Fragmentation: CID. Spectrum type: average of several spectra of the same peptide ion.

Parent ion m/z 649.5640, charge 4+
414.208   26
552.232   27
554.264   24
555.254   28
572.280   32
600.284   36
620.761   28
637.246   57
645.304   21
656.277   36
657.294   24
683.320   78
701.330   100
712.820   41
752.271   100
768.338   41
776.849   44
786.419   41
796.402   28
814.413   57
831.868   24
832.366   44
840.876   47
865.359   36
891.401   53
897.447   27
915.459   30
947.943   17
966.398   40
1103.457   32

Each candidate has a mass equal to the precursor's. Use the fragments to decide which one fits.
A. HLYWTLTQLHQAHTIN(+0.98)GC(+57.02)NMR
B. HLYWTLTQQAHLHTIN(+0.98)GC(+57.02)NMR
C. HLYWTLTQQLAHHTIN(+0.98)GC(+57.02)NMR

The answer is HLYWTLTQQLAHHTIN(+0.98)GC(+57.02)NMR, option C. For the b and y ions, the match counts are 15 for A, 16 for B and 18 for C.

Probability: 99%
Annotated peaks: b3 at 414.208 | y9²⁺ at 552.232 | b4 at 600.284 | y10²⁺ at 620.761 | y5 at 637.246 | precursor-NH3⁴⁺ at 645.304 | y11²⁺ at 656.277 | b5-H2O at 683.320 | b5 at 701.330 | y12²⁺ at 712.820 | y6 at 752.271 | y13-NH3²⁺ at 768.338 | y13²⁺ at 776.849 | a6 at 786.419 | b6-H2O at 796.402 | b6 at 814.413 | y14-H2O²⁺ at 831.868 | y14-NH3²⁺ at 832.366 | y14²⁺ at 840.876 | y7 at 865.359 | y15²⁺ at 891.401 | b7-H2O at 897.447 | b7 at 915.459 | y16²⁺ at 947.943 | y8 at 966.398 | y9 at 1103.457